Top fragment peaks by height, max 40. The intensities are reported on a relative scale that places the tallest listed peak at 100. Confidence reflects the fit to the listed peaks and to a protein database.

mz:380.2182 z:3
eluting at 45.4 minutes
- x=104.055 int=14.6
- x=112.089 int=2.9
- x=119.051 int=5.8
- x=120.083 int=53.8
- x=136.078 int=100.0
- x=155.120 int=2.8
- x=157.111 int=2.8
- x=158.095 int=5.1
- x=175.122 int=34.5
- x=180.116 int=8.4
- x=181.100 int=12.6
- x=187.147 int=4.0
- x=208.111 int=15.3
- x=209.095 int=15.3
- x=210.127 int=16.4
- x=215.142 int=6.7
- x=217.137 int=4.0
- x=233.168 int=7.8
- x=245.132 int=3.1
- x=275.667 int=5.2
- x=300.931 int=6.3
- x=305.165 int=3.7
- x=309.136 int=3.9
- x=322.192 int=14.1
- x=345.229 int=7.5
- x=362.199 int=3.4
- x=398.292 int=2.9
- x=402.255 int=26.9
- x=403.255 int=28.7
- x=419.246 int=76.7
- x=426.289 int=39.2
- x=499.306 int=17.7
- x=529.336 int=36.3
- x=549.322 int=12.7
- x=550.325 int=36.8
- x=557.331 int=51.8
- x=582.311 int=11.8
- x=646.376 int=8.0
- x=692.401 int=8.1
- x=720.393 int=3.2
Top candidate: RVLGMYPFR - 99%
Molecular formula: C53H83N15O11S | Error: +18.5 ppm | Share of listed intensity explained: 67% | Backbone bonds with an ion: 5 of 8 | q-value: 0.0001 | Organism: Brochothrix thermosphacta
Peak labels: 104.06: imm. M; 112.09: imm. R-NH3; 120.08: imm. F; 136.08: imm. Y; 157.11: y1-H2O; 158.10: y1-NH3; 175.12: y1; 210.13: y3^2; 217.14: internal-PF-CO; 245.13: internal-PF; 305.17: y2-NH3; 322.19: y2; 398.29: a4; 419.25: y3; 426.29: b4; 529.34: a5; 557.33: b5; 582.31: y4; 692.40: a6; 720.39: b6

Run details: Sample details: material: bacterial cells; medium: meat simulation medium; time: exponential growth phase. Protease used: trypsin. These are HCD spectra acquired on Q Exactive HF-X.